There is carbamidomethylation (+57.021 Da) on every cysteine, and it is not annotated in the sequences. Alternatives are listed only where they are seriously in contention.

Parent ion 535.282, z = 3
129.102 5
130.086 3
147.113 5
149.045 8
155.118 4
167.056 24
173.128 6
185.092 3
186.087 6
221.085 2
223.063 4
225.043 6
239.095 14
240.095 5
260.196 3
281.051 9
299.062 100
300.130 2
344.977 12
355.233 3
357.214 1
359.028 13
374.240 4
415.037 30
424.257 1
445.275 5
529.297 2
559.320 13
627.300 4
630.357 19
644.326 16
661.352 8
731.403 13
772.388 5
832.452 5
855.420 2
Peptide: (+26.02)-KSISSDQTTANANIK (strong, 90%)
Modifications: an acetaldehyde adduct on the N-terminus; Calculated monoisotopic mass: 1602.8213 Da; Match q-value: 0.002; Observed mass: 1602.824 Da; Residues whose order the peaks leave open: S2-I3
Ions assigned: 630.357: y6, 644.326: b6, 731.403: y7, 559.320: y5, 772.388: b7, 129.102: y1-H2O, 832.452: y8, 445.275: y4, 147.113: y1, 155.118: b1, 374.240: y3, 627.300: b6-NH3, 260.196: y2, 355.233: b3, 130.086: y1-NH3, 300.130: internal NAN, 855.420: b8-H2O, 529.297: b5, 357.214: y3-NH3, 424.257: b4-H2O

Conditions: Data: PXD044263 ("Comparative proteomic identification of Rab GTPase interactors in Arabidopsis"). The sample was taken from Arabidopsis thaliana. Recorded for this sample: strain: Col-0; material: roots; treatment: naphthyl acetic acid; dose: 5 µM; time: 3 days after treatment (17 days growth); medium: 0.3x Murashige and Skoog, 1% sucrose, liquid; extract: anti-GFP co-immunoprecipitation of crosslinked microsomes. Proteolysis: trypsin. The mass spectrometer used for acquisition was Q Exactive.